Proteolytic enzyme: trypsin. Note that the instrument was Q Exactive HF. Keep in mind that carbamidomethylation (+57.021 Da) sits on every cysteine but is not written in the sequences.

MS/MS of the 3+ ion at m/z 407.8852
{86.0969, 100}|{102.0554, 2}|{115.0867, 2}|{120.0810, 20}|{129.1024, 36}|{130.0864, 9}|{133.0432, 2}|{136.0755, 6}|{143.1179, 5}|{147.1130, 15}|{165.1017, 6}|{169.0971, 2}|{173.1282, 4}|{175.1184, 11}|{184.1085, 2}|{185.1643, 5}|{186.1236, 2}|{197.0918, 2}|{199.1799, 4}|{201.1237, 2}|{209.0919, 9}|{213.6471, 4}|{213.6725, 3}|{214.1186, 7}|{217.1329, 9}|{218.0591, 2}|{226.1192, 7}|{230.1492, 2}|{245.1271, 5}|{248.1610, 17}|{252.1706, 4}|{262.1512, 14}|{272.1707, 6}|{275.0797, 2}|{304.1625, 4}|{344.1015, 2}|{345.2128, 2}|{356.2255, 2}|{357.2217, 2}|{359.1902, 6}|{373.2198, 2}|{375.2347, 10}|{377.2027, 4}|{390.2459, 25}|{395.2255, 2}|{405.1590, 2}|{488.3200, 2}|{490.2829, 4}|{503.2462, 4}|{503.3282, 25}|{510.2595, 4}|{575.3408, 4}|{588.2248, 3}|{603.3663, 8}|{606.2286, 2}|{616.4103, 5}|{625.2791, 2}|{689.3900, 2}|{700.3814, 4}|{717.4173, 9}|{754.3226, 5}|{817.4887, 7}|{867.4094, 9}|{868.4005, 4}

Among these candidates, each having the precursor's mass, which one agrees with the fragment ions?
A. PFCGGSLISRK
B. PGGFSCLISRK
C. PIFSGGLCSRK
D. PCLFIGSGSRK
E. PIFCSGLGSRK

PFCGGSLISRK, choice A.

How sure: 0.99
Ions assigned:
147.1130: y1
390.2459: y3
503.3282: y4
252.1706: y4++
616.4103: y5
817.4887: y8
245.1271: b2
405.1590: b3
606.2286: b6
129.1024: y1-H2O
130.0864: y1-NH3
373.2198: y3-NH3
588.2248: b6-H2O
217.1329: a2
173.1282: internal SL-CO
201.1237: internal SL
218.0591: internal CG
275.0797: internal CGG
357.2217: internal ISR
86.0969: imm(L/I)
120.0810: imm(F)
133.0432: imm(C(cam))